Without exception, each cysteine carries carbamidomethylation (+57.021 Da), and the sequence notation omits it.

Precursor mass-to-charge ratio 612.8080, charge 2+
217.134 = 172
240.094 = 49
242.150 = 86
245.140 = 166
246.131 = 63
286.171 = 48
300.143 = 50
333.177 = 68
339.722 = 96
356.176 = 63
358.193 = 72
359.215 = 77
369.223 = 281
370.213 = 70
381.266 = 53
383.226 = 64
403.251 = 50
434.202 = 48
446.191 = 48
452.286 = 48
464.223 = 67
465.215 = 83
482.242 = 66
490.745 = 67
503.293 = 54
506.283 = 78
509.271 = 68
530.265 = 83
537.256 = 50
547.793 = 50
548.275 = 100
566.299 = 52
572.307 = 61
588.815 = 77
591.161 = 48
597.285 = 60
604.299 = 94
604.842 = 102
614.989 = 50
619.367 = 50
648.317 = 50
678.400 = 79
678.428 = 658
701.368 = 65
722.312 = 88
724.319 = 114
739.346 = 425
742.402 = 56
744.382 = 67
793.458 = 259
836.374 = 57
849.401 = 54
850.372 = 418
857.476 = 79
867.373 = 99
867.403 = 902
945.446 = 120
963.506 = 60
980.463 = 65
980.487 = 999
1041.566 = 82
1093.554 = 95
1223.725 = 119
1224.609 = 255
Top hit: MLLQQFMGEK (99%)
Modifications: none; Molecular formula: C54H89N13O15S2; Theoretical neutral mass: 1223.6043 Da; Precursor error: -2.3 ppm; Intensity explained: 48%; Bonds covered: 6 of 9; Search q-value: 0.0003; Protein match: Flagellar motor switch protein FliM (fliM, B8GXB5); Residues: 269-278; Taxon: Caulobacter vibrioides
What each peak is:
m/z 217.134: a2
m/z 242.150: int(LQ)
m/z 333.177: y3
m/z 434.202: y7 2+
m/z 464.223: y4
m/z 482.242: y8-NH3 2+
m/z 490.745: y8 2+
m/z 604.299: parent-NH3 2+
m/z 722.312: y6-NH3
m/z 739.346: y6
m/z 744.382: b6-NH3
m/z 849.401: y7-H2O
m/z 850.372: y7-NH3
m/z 867.403: y7
m/z 980.487: y8
m/z 1093.554: y9
m/z 1224.609: parent
Likely interfering peptide: ALTFDPVLPPR [z=2] - y3 369.223, b5 548.275, y6 678.428, y7 793.458, b8 857.476, y9 1041.566

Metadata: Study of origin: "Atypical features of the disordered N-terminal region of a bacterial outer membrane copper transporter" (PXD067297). Sample: Caulobacter vibrioides NA1000. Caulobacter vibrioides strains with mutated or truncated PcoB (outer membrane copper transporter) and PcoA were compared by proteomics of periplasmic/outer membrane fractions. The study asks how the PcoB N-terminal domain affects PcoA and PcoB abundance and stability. Experimental condition: strain: NA1000; medium: PYE. The digest was prepared with trypsin. The peptides were measured on timsTOF Pro.